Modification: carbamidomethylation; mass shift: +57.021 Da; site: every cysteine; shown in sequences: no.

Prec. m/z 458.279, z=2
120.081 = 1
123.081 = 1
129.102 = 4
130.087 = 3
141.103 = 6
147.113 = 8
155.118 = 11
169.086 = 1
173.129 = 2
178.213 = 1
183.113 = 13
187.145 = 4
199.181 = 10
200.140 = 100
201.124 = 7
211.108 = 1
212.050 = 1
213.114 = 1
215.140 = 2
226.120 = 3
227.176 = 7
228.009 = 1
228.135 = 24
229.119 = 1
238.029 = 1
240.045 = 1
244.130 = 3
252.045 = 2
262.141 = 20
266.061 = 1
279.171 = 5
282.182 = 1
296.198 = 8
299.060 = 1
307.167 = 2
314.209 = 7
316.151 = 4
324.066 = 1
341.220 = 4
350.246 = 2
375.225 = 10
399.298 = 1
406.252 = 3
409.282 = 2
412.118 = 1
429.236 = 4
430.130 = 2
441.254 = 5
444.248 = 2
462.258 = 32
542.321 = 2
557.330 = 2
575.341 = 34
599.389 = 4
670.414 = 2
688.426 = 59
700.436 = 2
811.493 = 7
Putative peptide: NIIISLDK (0.99)
Mods: none
Share of listed intensity explained: 83%
Bond coverage: 6 of 7
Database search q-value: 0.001
Protein: High molecular weight rhoptry protein 2 (RhopH2, A0A509AKZ5)
Location: 120-127
Protein's organism: Plasmodium berghei
Precursor neutral mass: 914.543 Da
Matched peaks: a2 = 200.140, y6 = 688.426, y5 = 575.341, y4 = 462.258, b2 = 228.135, y2 = 262.141, internal IS-H2O = 183.113, internal II-CO = 199.181, y3 = 375.225, internal IIS-H2O = 296.198, y1 = 147.113, internal IIS = 314.209, internal II = 227.176, internal IS = 201.124, y5-H2O(2+) = 279.171, b3 = 341.220, y1-H2O = 129.102, internal SLD = 316.151, internal ISLD = 429.236, y1-NH3 = 130.087, y2-H2O = 244.130, y4-H2O = 444.248, internal IS-CO = 173.129, y5-H2O = 557.330, y6-H2O = 670.414, b2-NH3 = 211.108, internal LD = 229.119

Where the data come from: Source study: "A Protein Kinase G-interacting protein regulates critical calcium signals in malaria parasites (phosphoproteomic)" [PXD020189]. Material from Plasmodium berghei ANKA was analysed. The sample: strain: ANKA. Protease for the digest: trypsin. Instrument of acquisition: Orbitrap Fusion Lumos.